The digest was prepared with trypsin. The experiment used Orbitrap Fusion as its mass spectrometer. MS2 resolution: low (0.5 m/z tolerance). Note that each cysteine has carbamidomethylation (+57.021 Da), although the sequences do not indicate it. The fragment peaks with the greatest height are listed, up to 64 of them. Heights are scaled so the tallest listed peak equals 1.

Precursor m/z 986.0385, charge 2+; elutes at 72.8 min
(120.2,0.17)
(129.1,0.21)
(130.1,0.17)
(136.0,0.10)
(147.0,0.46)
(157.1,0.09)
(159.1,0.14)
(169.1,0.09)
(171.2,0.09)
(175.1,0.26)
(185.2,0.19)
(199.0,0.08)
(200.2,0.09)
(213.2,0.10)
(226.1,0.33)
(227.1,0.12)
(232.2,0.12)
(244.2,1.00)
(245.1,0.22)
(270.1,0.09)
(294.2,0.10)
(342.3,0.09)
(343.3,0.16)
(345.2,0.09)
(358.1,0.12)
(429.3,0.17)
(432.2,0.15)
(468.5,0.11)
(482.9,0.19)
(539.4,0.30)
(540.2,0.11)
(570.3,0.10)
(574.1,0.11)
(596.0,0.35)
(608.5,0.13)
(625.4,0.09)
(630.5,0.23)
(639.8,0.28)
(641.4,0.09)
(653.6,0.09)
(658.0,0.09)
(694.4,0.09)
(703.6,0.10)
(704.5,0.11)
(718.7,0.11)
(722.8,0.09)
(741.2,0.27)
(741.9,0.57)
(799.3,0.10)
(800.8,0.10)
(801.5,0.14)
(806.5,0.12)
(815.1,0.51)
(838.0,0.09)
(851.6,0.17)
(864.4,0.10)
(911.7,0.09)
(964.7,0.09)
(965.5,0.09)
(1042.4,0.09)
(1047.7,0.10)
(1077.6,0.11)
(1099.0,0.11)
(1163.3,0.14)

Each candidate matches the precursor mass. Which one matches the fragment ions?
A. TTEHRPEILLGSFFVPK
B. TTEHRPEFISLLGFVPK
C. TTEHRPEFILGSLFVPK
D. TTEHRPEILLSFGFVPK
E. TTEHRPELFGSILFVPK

TTEHRPEILLSFGFVPK, option D. Matching the b and y ions to the spectrum gives 14 for A, 9 for B, 10 for C, 16 for D and 11 for E.

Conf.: very high
Assignments:
mz,ion
120.2,F immonium
129.1,y1-H2O
147.0,y1
175.1,a2
185.2,b2-H2O
226.1,y2-H2O
244.2,y2
343.3,y3
539.4,b9^2
596.0,b10^2
625.4,b5
694.4,y6
741.9,b13^2
815.1,b14^2
851.6,b7
964.7,b8
1077.6,b9